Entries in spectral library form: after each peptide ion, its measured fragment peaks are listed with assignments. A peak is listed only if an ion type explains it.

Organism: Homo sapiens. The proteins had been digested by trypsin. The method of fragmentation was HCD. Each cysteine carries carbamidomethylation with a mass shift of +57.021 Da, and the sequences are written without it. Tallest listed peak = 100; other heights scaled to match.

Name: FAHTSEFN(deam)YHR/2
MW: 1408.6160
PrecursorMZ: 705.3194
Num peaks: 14
110.072 93 immonium H
120.082 15 immonium F
175.120 52 y1
209.104 15 internal-AH
239.115 18 internal-HT
312.181 13 y2
338.163 19 b3-H2O
356.176 21 b3
475.246 71 y3
587.261 65 y9-H2O++
596.262 20 y9++
737.340 15 y5
953.411 79 y7
1054.458 100 y8
Certainty: 99%